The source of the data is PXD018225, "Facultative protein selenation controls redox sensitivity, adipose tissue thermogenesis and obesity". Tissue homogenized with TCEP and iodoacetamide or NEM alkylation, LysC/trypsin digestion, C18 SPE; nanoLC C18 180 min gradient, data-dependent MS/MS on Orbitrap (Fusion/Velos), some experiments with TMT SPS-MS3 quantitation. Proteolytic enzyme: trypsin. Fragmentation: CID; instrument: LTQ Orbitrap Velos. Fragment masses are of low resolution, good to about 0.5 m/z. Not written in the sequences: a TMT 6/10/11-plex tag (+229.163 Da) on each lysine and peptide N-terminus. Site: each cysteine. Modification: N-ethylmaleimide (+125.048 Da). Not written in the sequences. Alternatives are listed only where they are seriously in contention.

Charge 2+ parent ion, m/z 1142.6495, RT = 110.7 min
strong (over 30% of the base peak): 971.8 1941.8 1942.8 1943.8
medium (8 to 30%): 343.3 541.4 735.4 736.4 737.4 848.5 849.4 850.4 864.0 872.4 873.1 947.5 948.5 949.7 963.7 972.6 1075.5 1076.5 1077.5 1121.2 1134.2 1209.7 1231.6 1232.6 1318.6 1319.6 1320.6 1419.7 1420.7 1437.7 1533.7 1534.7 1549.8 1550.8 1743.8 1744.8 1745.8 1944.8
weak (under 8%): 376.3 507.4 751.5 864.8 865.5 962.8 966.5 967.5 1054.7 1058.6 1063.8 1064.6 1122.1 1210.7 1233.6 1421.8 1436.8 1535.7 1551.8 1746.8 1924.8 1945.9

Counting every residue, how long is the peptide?
16 residues.

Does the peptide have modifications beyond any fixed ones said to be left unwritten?
Nope.

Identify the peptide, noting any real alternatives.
{"IPTPLNTSGVQVICMK": "99%"}

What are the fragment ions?
b1 (343.3), y1 (376.3), y2 (507.4), b3 (541.4), y3 (735.4), b5 (751.5), y4 or b6-17 (848.5), b6 (865.5), y13^2+ (872.4), y5 (947.5), b7 (966.5), y15^2+ (971.8), y6-17 (1058.6), y6 (1075.5), b10 (1209.7), b10 13C (1210.7), y8 (1231.6), y8 13C (1232.6), y9 (1318.6), b11-18 (1319.6), y10 (1419.7), b12 (1436.8), y11 (1533.7), b13 (1549.8), y13 (1743.8), y15-17 (1924.8), y15 (1941.8)

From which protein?
AP-2 complex subunit mu (Ap2m1, P84091), residues 324 to 339.

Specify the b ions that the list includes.
b1, b3, b5, b6, b7, b10, b12 and b13.

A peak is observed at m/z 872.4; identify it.
m/z 872.4 = y13^2+; the last 13 residues (PLNTSGVQVICMK), charge 2+.